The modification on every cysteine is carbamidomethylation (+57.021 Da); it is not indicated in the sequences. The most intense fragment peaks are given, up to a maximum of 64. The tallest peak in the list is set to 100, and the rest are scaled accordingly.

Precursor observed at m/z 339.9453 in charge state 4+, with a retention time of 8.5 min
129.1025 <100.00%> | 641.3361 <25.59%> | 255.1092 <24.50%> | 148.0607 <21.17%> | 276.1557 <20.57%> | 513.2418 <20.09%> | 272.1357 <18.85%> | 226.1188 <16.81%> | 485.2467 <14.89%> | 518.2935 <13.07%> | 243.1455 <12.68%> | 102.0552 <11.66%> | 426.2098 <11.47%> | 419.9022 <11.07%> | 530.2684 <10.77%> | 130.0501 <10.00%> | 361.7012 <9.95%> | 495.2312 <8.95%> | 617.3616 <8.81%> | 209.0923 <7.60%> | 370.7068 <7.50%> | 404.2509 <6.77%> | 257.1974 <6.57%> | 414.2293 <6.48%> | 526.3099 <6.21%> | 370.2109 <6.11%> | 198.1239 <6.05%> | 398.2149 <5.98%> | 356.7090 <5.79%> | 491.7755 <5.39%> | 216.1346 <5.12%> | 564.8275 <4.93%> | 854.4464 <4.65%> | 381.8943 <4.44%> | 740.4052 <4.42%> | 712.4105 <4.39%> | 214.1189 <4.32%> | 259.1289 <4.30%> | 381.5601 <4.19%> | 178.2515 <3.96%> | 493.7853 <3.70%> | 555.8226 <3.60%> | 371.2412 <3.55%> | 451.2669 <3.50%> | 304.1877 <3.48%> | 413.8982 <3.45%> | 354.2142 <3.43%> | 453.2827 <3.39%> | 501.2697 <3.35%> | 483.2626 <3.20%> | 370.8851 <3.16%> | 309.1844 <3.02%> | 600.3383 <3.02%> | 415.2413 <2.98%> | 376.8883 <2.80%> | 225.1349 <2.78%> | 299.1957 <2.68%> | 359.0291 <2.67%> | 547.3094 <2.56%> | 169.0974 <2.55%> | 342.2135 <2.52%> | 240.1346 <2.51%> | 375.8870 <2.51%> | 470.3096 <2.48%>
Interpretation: DRPGSKVNKKEV
Match confidence: likely, 80%
Alternatives: VDRPGSKVNKKE (long shot, 10%)
More than one sequence is compatible with the scan.
Neutral mass: 1355.752 Da
Marked peaks for the leading candidate:
129.1025 <100.00%> "?" | 641.3361 <25.59%> "b6" | 255.1092 <24.50%> "b2-NH3" | 148.0607 <21.17%> "?" | 276.1557 <20.57%> "?" | 513.2418 <20.09%> "b5" | 272.1357 <18.85%> "b2" | 226.1188 <16.81%> "?" | 485.2467 <14.89%> "a5" | 518.2935 <13.07%> "?" | 243.1455 <12.68%> "?" | 102.0552 <11.66%> "immonium E" | 426.2098 <11.47%> "b4" | 419.9022 <11.07%> "?" | 530.2684 <10.77%> "?" | 130.0501 <10.00%> "?" | 361.7012 <9.95%> "b7-H2O^2+" | 495.2312 <8.95%> "b5-H2O" | 617.3616 <8.81%> "y5" | 209.0923 <7.60%> "?" | 370.7068 <7.50%> "b7^2+" | 404.2509 <6.77%> "?" | 257.1974 <6.57%> "?" | 414.2293 <6.48%> "?" | 526.3099 <6.21%> "?" | 370.2109 <6.11%> "int PGSK" | 198.1239 <6.05%> "?" | 398.2149 <5.98%> "a4" | 356.7090 <5.79%> "?" | 491.7755 <5.39%> "b9^2+" | 216.1346 <5.12%> "?" | 564.8275 <4.93%> "?" | 854.4464 <4.65%> "b8" | 381.8943 <4.44%> "?" | 740.4052 <4.42%> "b7" | 712.4105 <4.39%> "a7" | 214.1189 <4.32%> "?" | 259.1289 <4.30%> "?" | 381.5601 <4.19%> "?" | 178.2515 <3.96%> "?" | 493.7853 <3.70%> "?" | 555.8226 <3.60%> "b10^2+" | 371.2412 <3.55%> "int NKK" | 451.2669 <3.50%> "?" | 304.1877 <3.48%> "?" | 413.8982 <3.45%> "b11^3+" | 354.2142 <3.43%> "?" | 453.2827 <3.39%> "?" | 501.2697 <3.35%> "?" | 483.2626 <3.20%> "b9-NH3^2+" | 370.8851 <3.16%> "b10^3+" | 309.1844 <3.02%> "y5^2+" | 600.3383 <3.02%> "y5-NH3" | 415.2413 <2.98%> "?" | 376.8883 <2.80%> "?" | 225.1349 <2.78%> "?" | 299.1957 <2.68%> "?" | 359.0291 <2.67%> "?" | 547.3094 <2.56%> "b10-NH3^2+" | 169.0974 <2.55%> "?" | 342.2135 <2.52%> "int KVN" | 240.1346 <2.51%> "?" | 375.8870 <2.51%> "?" | 470.3096 <2.48%> "int KVNK"

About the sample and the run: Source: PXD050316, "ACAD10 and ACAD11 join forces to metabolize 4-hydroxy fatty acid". The biological source of the sample is Homo sapiens. Sample details: material: cell lysate affinity pull-down; extract: anti-HA pull-down. Enzyme: Glu-C. Fragmentation by HCD; spectra measured on Orbitrap Fusion Lumos.